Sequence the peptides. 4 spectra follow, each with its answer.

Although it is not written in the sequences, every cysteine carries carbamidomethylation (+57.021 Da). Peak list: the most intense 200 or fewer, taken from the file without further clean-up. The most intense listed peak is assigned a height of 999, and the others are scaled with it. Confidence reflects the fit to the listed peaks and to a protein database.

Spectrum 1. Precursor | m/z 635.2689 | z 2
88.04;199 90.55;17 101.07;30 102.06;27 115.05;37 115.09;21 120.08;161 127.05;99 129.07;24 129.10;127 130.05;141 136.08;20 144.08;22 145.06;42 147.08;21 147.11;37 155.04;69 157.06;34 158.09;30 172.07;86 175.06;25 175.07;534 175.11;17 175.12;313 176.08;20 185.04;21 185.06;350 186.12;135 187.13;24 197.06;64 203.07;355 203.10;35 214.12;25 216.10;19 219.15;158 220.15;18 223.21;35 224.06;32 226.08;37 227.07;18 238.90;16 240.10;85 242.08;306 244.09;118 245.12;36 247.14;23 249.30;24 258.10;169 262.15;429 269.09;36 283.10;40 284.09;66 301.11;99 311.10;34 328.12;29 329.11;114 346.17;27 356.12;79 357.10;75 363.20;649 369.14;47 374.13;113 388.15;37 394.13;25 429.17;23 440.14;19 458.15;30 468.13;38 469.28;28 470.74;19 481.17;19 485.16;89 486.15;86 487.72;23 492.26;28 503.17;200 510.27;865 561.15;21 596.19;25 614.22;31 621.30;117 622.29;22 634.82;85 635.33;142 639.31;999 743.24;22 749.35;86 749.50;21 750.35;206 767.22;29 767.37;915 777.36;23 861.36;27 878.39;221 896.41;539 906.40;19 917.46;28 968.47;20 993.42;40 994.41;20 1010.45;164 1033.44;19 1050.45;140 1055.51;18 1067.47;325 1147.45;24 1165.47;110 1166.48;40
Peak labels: 175.12 -> y1 | 262.15 -> y2 | 363.20 -> y3 | 510.27 -> y4 | 639.31 -> y5 | 767.37 -> y6 | 896.41 -> y7 | 1010.45 -> y8 | 1067.47 -> y9 | 203.07 -> b2 | 374.13 -> b4 | 503.17 -> b5 | 158.09 -> y1-NH3 | 245.12 -> y2-NH3 | 346.17 -> y3-NH3 | 492.26 -> y4-H2O | 621.30 -> y5-H2O | 749.35 -> y6-H2O | 878.39 -> y7-H2O | 993.42 -> y8-NH3 | 1050.45 -> y9-NH3 | 185.06 -> b2-H2O | 242.08 -> b3-H2O | 356.12 -> b4-H2O | 357.10 -> b4-NH3 | 485.16 -> b5-H2O | 486.15 -> b5-NH3 | 743.24 -> b7-NH3 | 88.04 -> a1 | 175.07 -> a2 | 127.05 -> internal-SG-H2O | 144.08 -> internal-GN-CO | 145.06 -> internal-SG | 172.07 -> internal-GN | 216.10 -> internal-NE-CO | 226.08 -> internal-NE-H2O | 244.09 -> internal-NE | 283.10 -> internal-GNE-H2O | 301.11 -> internal-GNE | 388.15 -> internal-SGNE | 429.17 -> internal-GNEQ | 101.07 -> Q immonium | 102.06 -> E immonium | 120.08 -> F immonium | 176.08 -> a2 13C
What it could be:
1) DSGNEQEFTSR	0.99

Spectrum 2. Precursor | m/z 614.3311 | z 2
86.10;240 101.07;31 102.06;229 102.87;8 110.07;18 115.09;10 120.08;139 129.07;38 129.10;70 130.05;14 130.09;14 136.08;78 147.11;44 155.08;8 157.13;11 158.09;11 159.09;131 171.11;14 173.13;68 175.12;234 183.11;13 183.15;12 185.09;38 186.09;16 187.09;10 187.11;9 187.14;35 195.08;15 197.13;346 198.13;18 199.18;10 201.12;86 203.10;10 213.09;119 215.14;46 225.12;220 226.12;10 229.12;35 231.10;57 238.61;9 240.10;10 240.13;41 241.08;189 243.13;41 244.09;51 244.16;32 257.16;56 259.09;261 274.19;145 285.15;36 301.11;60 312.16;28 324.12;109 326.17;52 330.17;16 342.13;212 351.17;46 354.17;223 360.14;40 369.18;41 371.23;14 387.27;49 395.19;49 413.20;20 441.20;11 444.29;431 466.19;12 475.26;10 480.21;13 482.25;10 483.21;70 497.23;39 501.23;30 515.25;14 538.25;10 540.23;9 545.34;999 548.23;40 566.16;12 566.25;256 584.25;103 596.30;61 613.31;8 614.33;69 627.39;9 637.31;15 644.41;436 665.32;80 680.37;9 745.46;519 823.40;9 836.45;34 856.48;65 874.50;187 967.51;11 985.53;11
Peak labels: 175.12 -> y1 | 274.19 -> y2 | 387.27 -> y3 | 444.29 -> y4 | 545.34 -> y5 | 644.41 -> y6 | 745.46 -> y7 | 874.50 -> y8 | 225.12 -> b2 | 354.17 -> b3 | 483.21 -> b4 | 584.25 -> b5 | 158.09 -> y1-NH3 | 257.16 -> y2-NH3 | 985.53 -> y9-H2O | 566.25 -> b5-H2O | 665.32 -> b6-H2O | 197.13 -> a2 | 326.17 -> a3 | 614.33 -> precursor 2+ | 171.11 -> internal-GL | 173.13 -> internal-TV-CO | 183.11 -> internal-TV-H2O | 201.12 -> internal-TV | 203.10 -> internal-ET-CO | 213.09 -> internal-ET-H2O | 215.14 -> internal-IE-CO | 231.10 -> internal-ET | 241.08 -> internal-EE-H2O | 243.13 -> internal-IE | 259.09 -> internal-EE | 312.16 -> internal-ETV-H2O | 330.17 -> internal-ETV | 342.13 -> internal-EET-H2O | 360.14 -> internal-EET | 371.23 -> internal-VTGL | 86.10 -> L/I immonium | 101.07 -> Q immonium | 102.06 -> E immonium | 198.13 -> a2 13C
What it could be:
1) (pyro)-QIEETVTGLVR	0.99

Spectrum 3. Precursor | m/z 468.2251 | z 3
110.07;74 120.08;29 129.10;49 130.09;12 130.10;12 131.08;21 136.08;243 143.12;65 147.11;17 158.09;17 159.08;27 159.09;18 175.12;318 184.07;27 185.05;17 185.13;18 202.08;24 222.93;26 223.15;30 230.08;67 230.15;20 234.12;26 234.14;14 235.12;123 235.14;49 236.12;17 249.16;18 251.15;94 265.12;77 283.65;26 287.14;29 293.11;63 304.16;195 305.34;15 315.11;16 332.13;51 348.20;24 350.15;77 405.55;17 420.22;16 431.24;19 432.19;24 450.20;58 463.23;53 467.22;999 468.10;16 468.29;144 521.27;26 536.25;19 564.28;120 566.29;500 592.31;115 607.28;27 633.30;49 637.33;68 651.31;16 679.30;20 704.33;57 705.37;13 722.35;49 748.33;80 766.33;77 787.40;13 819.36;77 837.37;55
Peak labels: 175.12 -> y1 | 304.16 -> y2 | 234.12 -> y3 2+ | 566.29 -> y4 | 283.65 -> y4 2+ | 637.33 -> y5 | 350.15 -> b3 | 463.23 -> b4 | 564.28 -> b5 | 679.30 -> b6 | 766.33 -> b7 | 837.37 -> b8 | 158.09 -> y1-NH3 | 287.14 -> y2-NH3 | 450.20 -> y3-NH3 | 332.13 -> b3-H2O | 748.33 -> b7-H2O | 819.36 -> b8-H2O | 651.31 -> a6 | 131.08 -> internal-SA-CO | 159.08 -> internal-SA | 223.15 -> internal-HI-CO | 235.12 -> internal-PH | 251.15 -> internal-HI | 265.12 -> internal-YE-CO | 293.11 -> internal-YE | 348.20 -> internal-PHI | 467.22 -> internal-HITD | 110.07 -> H immonium | 136.08 -> Y immonium | 236.12 -> internal-PH 13C
What it could be:
1) DPHITDSAVYER	0.99

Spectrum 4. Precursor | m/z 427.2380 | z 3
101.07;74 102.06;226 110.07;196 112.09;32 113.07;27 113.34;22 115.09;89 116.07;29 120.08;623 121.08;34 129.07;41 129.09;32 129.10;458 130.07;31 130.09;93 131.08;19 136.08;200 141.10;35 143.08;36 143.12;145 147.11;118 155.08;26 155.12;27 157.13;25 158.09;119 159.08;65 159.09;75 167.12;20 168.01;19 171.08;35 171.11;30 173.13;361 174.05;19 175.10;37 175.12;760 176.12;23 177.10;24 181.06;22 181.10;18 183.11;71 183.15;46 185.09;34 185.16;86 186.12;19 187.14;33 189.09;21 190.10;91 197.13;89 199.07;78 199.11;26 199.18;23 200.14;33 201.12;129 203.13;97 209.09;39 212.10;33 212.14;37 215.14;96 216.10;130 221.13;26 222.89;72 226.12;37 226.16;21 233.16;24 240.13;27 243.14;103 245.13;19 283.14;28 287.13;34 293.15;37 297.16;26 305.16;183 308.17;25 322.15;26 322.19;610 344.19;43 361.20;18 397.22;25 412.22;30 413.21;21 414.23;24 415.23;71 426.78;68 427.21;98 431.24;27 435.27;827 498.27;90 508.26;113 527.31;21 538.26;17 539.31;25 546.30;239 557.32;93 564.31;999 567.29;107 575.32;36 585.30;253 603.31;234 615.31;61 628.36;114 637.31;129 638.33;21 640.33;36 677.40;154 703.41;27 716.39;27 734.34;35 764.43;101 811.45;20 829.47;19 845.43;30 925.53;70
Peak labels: 175.12 -> y1 | 322.19 -> y2 | 435.27 -> y3 | 564.31 -> y4 | 677.40 -> y5 | 764.43 -> y6 | 344.19 -> b3 | 415.23 -> b4 | 603.31 -> b6 | 716.39 -> b7 | 845.43 -> b8 | 158.09 -> y1-NH3 | 305.16 -> y2-NH3 | 546.30 -> y4-H2O | 199.11 -> b2-NH3 | 397.22 -> b4-H2O | 498.27 -> b5-H2O | 585.30 -> b6-H2O | 293.15 -> b6-H2O 2+ | 575.32 -> a6 | 171.08 -> internal-TS-H2O | 173.13 -> internal-SL-CO | 183.11 -> internal-SL-H2O | 189.09 -> internal-TS | 201.12 -> internal-SL | 215.14 -> internal-LE-CO | 216.10 -> internal-SQ | 243.14 -> internal-LE | 287.13 -> internal-SQA | 101.07 -> Q immonium | 102.06 -> E immonium | 112.09 -> R-NH3 immonium | 120.08 -> F immonium | 121.08 -> F immonium 13C | 176.12 -> y1 13C
What it could be:
1) KSQATSLEIFR	0.99

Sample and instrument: Species: Verticillium dahliae JR2. Mycelia grown 2 days in simulated xylem medium in light; GFP-trap pull-down; chloroform-methanol extraction; trypsin digestion with RapiGest; StageTip cleanup; LC-MS/MS on Q Exactive HF (HCD); MaxQuant/Perseus label-free analysis. The digestion used trypsin. Instrument for these spectra: Q Exactive HF. Fragments with a clear isotope pattern were recalculated as singly charged ions.